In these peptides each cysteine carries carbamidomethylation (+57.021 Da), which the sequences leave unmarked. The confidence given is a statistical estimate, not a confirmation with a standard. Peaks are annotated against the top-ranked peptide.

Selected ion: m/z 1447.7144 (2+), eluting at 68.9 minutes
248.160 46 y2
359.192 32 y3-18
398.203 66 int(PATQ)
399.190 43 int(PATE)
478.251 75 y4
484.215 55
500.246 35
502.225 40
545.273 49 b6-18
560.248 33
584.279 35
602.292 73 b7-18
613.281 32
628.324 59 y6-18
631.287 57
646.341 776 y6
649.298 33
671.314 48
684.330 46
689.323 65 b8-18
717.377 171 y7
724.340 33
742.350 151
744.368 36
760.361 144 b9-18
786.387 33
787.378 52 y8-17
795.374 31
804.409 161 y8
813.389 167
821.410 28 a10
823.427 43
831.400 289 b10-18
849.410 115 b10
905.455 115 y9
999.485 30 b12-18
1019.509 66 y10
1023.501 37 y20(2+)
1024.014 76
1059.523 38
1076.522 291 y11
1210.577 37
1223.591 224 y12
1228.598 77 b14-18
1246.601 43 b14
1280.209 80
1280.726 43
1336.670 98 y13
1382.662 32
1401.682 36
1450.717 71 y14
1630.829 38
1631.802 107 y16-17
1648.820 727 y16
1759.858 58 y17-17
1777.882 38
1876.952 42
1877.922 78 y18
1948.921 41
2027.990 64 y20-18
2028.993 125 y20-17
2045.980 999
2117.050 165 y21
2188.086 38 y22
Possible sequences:
#1 SLFGGTGSAAPATQPTNLFGNTSAPATETK [99%]
PTMs: none
Formula: C125H196N34O45
Monoisotopic mass: 2893.4094 Da
Mass error: +1.7 ppm
Matched intensity: 66%
Bonds covered: 16 of 29
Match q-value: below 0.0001
Order not shown by the fragments: S1-S8, P11-A12, T13-Q14, P15-T16, P25-A26, T27-E28, T29-K30

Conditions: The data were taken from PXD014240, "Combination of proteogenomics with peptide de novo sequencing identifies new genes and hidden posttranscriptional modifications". Sample: Sordaria macrospora. Experimental condition: strain: R19027 (wild type); genotype: wild type; genome: PRJNA391581; material: mycelium; time: 7 days; medium: BMM liquid medium; method: trypsin digestion, pH 8. Protein digestion was performed with trypsin.